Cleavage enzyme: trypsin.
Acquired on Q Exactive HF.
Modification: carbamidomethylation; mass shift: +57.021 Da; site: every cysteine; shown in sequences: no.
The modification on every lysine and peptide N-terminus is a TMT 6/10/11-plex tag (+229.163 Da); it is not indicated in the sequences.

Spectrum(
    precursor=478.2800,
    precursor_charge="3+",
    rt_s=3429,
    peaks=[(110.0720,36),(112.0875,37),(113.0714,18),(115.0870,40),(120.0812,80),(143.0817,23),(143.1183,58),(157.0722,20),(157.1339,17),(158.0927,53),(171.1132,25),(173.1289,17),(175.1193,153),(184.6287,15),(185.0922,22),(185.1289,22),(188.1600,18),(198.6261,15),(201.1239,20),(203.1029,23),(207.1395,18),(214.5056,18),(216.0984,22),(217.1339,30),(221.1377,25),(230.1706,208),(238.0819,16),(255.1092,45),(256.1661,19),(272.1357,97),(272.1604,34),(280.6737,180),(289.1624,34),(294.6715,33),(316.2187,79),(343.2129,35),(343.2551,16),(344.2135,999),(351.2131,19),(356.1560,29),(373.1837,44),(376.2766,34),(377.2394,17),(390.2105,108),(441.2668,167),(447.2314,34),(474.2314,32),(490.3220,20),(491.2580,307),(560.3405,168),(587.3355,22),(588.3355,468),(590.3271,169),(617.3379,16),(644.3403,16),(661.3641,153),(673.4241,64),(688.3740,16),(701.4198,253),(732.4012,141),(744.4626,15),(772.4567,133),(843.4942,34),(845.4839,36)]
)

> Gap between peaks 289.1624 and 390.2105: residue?
The difference is 101.0481, which corresponds to threonine (T), residue mass 101.0477.

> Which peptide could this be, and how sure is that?
  NPFLAAVTTNR (confidence 0.90)

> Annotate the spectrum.
- 175.12: y1
- 289.16: y2
- 390.21: y3
- 491.26: y4
- 590.33: y5
- 661.36: y6
- 732.40: y7
- 845.48: y8
- 344.21: b1
- 441.27: b2
- 588.34: b3
- 701.42: b4
- 772.46: b5
- 843.49: b6
- 158.09: y1-NH3
- 272.14: y2-NH3
- 373.18: y3-NH3
- 474.23: y4-NH3
- 644.34: y6-NH3
- 316.22: a1
- 560.34: a3
- 673.42: a4
- 744.46: a5
- 115.09: internal AA-CO
- 143.08: internal AA
- 143.12: internal AV-CO
- 157.13: internal LA-CO
- 171.11: internal AV
- 173.13: internal VT-CO
- 185.09: internal TT-H2O
- 185.13: internal LA
- 201.12: internal VT
- 203.10: internal TT
- 216.10: internal TN
- 256.17: internal LAA
- 272.16: internal AVT
- 112.09: immonium R-NH3
- 120.08: immonium F
- 230.17: intact tag